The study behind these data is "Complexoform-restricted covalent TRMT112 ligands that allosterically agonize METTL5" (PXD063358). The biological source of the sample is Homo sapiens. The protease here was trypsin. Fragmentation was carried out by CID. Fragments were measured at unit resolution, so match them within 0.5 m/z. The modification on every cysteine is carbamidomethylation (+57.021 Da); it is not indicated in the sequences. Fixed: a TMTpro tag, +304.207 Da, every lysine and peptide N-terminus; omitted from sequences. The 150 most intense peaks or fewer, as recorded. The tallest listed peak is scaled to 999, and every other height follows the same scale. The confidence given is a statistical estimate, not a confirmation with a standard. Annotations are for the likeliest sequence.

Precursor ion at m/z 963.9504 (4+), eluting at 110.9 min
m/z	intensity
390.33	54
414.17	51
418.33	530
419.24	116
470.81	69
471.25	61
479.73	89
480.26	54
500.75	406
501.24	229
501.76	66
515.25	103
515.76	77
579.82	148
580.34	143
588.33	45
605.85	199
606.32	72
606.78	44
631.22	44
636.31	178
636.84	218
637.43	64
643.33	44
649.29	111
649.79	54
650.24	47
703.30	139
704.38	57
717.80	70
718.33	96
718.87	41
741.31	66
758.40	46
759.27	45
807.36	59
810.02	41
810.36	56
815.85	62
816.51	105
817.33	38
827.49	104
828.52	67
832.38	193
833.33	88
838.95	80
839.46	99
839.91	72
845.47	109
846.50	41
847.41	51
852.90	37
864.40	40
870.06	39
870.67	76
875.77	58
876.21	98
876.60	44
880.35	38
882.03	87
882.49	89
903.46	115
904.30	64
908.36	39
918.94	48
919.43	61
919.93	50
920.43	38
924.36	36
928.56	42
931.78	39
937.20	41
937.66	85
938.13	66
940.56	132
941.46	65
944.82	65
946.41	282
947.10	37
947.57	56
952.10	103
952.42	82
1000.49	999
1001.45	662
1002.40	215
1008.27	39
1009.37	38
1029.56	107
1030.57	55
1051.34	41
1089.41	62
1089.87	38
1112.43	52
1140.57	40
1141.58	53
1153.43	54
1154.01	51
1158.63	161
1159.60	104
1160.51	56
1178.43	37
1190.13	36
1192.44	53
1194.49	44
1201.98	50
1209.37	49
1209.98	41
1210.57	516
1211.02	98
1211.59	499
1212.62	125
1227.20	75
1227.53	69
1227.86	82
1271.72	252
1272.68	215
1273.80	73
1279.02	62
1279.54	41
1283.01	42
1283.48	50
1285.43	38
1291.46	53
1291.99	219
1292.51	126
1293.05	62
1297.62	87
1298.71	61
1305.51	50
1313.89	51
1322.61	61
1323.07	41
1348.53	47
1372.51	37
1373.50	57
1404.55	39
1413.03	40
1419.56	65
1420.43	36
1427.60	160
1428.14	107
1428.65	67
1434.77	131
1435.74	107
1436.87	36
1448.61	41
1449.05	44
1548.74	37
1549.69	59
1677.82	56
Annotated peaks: {"390.33": "a1", "418.33": "b1", "419.24": "b1 isotope", "500.75": "y9^2", "515.25": "b2", "579.82": "b8^2", "588.33": "y5", "605.85": "y11^2", "643.33": "b3", "649.29": "y12^2", "703.30": "y6", "704.38": "y6 isotope", "758.40": "b4", "815.85": "y15^2", "827.49": "b5-H2O", "832.38": "y7", "833.33": "y7 isotope", "845.47": "b5", "846.50": "b5 isotope", "903.46": "y8", "904.30": "y8 isotope", "940.56": "b6-H2O", "941.46": "b6-H2O isotope", "1000.49": "y9", "1001.45": "y9 isotope", "1029.56": "b7", "1030.57": "b7 isotope", "1141.58": "b8-NH3", "1158.63": "b8", "1159.60": "b8 isotope", "1209.98": "y21^2", "1210.57": "y11", "1271.72": "b9", "1272.68": "b9 isotope", "1291.99": "y22^2", "1297.62": "y12", "1298.71": "y12 isotope", "1427.60": "b22^2", "1434.77": "b10", "1435.74": "b10 isotope"}
Best candidate: IPQDSIAEIYNQCEEQGM(+15.99)ESPLPAEDDNAIR - 0.99
PTMs: oxidation on M18
Elemental formula: C155[13C]7H255N41[15N]2O61S2
Calculated mass: 3851.7791 Da
Precursor error: -1.7 ppm
Matched intensity: 47%
Bond coverage: 17 of 30
Order not shown by the fragments: I6-A7, N11-Q16, G17-E19, P21-L22, D27-R31